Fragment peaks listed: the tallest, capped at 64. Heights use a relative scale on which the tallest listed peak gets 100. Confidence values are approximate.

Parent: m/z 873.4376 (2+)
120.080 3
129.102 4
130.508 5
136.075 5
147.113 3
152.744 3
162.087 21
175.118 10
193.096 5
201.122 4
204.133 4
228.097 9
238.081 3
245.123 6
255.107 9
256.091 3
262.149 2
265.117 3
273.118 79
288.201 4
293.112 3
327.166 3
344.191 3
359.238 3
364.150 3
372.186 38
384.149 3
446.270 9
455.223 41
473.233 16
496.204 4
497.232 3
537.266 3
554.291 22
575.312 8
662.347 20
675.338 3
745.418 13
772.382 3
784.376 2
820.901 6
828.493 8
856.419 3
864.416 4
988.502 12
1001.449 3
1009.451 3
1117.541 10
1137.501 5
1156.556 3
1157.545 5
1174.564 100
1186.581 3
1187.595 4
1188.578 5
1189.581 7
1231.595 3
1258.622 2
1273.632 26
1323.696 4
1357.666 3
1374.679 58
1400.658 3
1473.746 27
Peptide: [Carbamidomethyl]-SQVTVGENEGIESALR
Certainty: favoured
Ions assigned:
  175.118 y1
  288.201 y2
  359.238 y3
  446.270 y4
  575.312 y5
  745.418 y7
  988.502 y9
  1117.541 y10
  1174.564 y11
  1273.632 y12
  1374.679 y13
  1473.746 y14
  273.118 b2
  372.186 b3
  473.233 b4
  1001.449 b9
  1156.556 y11-H2O
  1157.545 y11-NH3
  255.107 b2-H2O
  256.091 b2-NH3
  455.223 b4-H2O
  554.291 b5-H2O
  245.123 a2
  344.191 a3
  201.122 int. VT

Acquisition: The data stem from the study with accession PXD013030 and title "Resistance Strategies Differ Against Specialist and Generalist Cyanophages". The sample: organism: Synechococcus; treatment: cyanophage infection. Protease: trypsin. Instrument: Q Exactive, HCD.